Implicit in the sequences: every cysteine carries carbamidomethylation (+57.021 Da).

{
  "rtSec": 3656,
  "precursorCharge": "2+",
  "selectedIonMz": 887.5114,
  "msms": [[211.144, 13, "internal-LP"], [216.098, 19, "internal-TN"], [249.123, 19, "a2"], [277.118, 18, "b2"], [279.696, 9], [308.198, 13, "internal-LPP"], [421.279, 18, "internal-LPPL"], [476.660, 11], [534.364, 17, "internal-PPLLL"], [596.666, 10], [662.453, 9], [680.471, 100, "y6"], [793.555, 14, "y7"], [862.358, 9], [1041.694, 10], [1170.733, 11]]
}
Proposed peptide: FETNLQTFLPPLLLK
Confidence: 0.60
Alternatives: other, probability 0.40
Observed mass: 1773.008 Da

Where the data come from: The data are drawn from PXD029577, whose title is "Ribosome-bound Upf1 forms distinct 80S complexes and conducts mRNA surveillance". Taxon: Saccharomyces cerevisiae. Conditions of this sample: method: Orbitrap Fusion Lumos, C-terminal FLAG tag dataset. Digestion was done with trypsin.